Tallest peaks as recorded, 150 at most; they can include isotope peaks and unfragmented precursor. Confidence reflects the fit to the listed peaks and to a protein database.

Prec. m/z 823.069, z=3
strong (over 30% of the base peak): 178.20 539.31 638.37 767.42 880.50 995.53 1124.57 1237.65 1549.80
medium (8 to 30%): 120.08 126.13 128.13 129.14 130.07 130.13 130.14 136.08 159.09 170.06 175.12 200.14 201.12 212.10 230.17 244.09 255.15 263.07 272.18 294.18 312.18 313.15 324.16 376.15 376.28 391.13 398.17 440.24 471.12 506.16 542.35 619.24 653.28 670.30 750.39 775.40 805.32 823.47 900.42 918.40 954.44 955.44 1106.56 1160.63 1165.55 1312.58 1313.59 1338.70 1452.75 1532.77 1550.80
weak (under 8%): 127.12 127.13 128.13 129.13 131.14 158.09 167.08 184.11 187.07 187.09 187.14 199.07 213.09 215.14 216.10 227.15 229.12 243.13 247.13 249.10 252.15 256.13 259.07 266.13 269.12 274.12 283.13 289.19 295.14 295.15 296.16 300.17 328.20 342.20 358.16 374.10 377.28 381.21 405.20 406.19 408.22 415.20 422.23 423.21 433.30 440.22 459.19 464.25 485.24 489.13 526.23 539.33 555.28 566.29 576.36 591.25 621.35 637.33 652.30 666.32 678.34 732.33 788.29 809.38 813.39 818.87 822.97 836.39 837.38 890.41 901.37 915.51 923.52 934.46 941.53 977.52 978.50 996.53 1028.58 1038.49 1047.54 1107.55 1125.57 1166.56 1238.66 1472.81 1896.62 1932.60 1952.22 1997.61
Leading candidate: WLDQM[Oxidation]DIPNTLEDLEVVQHR [confident]
Mods: oxidation on M5
Molecular formula: C107H167N29O36S
Calculated monoisotopic mass: 2466.1849 Da
Intensity explained: 60%
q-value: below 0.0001
From protein: Spectrin beta chain, erythrocytic (Sptb, P15508)
Location: 862-881
Protein's organism: Mus musculus
Observed mass: 2466.185 Da
Stretches of unproven order: W1-L2, Q4-D6
Explained peaks: y1 = 175.12 | y2 = 312.18 | y3 = 440.24 | y4 = 539.31 | y5 = 638.37 | y6 = 767.42 | y7 = 880.50 | y8 = 995.53 | y9 = 1124.57 | y10 = 1237.65 | y11 = 1338.70 | y12 = 1452.75 | y13 = 1549.80 | y13^2 = 775.40 | b2 = 300.17 | b3 = 415.20 | b6 = 805.32 | b7 = 918.40 | y1-NH3 = 158.09 | y2-NH3 = 295.15 | y3-H2O = 422.23 | y3-NH3 = 423.21 | y5-NH3 = 621.35 | y6-NH3 = 750.39 | y8-H2O = 977.52 | y8-NH3 = 978.50 | y9-H2O = 1106.56 | y9-NH3 = 1107.55 | y13-NH3 = 1532.77 | b4-NH3 = 526.23 | b6-NH3 = 788.29 | b7-NH3 = 901.37 | a2 = 272.18 | a7 = 890.41 | internal PN-CO = 184.11 | internal TL-CO = 187.14 | internal LD-CO = 201.12 | internal PN = 212.10 | internal TL = 215.14 | internal NT = 216.10 | internal LD = 229.12 | internal LE = 243.13 | internal DQ = 244.09 | internal M[Oxidation]D = 263.07 | internal QH = 266.13 | internal PNT-H2O = 295.14 | internal PNT = 313.15 | internal LEV = 342.20 | internal LED = 358.16 | internal M[Oxidation]DI = 376.15 | internal DQM[Oxidation] = 391.13 | internal DIPN = 440.22 | internal DQM[Oxidation]D = 506.16 | internal PNTLE = 555.28 | internal PNTLED = 670.30 | imm(W) = 159.09 | reporter = 126.13 | reporter = 127.12 | reporter = 127.13 | reporter = 128.13 | reporter = 128.13 | reporter = 129.13 | reporter = 129.14 | reporter = 130.13 | reporter = 130.14 | reporter = 131.14 | y8 isotope = 996.53 | y9 isotope = 1125.57 | y10 isotope = 1238.66 | y13 isotope = 1550.80

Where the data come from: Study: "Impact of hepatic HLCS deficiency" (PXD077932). Taxon: Mus musculus. Experimental condition: run type: fraction series; material: liver; genotype: Hlcs floxed; time: 24 h fasted; tmt mix: eGFP-injected control and iCre-injected Hlcs liver knockout; fraction: 21. Digestion enzyme: trypsin. Recorded with HCD fragmentation (instrument: Orbitrap Fusion Lumos).